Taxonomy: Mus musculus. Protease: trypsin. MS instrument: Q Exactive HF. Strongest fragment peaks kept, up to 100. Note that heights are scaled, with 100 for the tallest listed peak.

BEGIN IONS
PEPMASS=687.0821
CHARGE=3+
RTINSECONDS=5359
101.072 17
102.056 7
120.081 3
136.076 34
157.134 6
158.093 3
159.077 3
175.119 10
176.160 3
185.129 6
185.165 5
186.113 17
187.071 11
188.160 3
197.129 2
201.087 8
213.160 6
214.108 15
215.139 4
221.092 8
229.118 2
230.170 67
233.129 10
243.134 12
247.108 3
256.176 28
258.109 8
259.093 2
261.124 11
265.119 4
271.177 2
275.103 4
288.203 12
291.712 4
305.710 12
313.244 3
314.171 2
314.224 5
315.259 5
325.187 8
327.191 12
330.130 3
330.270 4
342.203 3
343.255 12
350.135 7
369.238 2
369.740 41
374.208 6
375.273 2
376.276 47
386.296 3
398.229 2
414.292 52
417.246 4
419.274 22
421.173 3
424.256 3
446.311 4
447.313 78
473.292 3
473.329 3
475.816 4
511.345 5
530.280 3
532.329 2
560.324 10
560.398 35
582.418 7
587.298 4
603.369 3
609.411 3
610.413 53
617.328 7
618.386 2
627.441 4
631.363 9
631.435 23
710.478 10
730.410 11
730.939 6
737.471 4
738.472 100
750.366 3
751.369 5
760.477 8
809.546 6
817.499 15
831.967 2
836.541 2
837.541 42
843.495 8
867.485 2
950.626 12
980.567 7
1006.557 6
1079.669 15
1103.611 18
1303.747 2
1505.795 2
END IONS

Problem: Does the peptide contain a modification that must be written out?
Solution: Yep: a TMT 6/10/11-plex tag on the N-terminus and a TMT 6/10/11-plex tag on K15.

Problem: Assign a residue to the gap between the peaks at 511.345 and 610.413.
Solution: The residue mass of valine (V) is 99.068, which matches the gap of 99.068.

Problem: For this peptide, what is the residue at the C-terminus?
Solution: Lysine, written K.

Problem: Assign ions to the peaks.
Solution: {"y1 +K[TMT6plex]": 376.276, "y2 +A": 447.313, "y3 +I": 560.398, "y4 +A": 631.435, "y5 +E": 760.477, "y6 +G": 817.499, "y7 +Y": 980.567, "b1 +[TMT6plex]-L": 343.255, "b2 +A": 414.292, "b3 +P": 511.345, "b4 +V": 610.413, "b5 +Q": 738.472, "b6 +V": 837.541, "b7 +L": 950.626, "b8 +E": 1079.669, "y10-H2O": 1303.747, "a1": 315.259, "a2": 386.296, "a4": 582.418, "a5": 710.478, "a6": 809.546, "AI-CO internal": 157.134, "GE-CO internal": 159.077, "AI internal": 185.129, "VL-CO internal": 185.165, "GE internal": 187.071, "PV internal": 197.129, "EA internal": 201.087, "VL internal": 213.160, "LE-CO internal": 215.139, "YG internal": 221.092, "LE internal": 243.134, "GEA internal": 258.109, "EAI internal": 314.171, "PVQ internal": 325.187, "VLE internal": 342.203, "EYG internal": 350.135, "YGEA internal": 421.173, "PVQV internal": 424.256, "Q immonium": 101.072, "E immonium": 102.056, "Y immonium": 136.076, "whole tag": 230.170}

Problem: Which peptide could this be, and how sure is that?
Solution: {"[TMT6plex]-LAPVQVLEYGEAIAK[TMT6plex]": "99%"}

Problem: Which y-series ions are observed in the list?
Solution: y1, y2, y3, y4, y5, y6 and y7.

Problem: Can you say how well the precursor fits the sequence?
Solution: We calculate m/z 687.0783, so the error is +5.5 ppm.

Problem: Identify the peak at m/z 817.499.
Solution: m/z 817.499: y6, the last 6 residues (GEAIAK), charge 1+.

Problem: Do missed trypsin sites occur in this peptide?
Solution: No missed sites.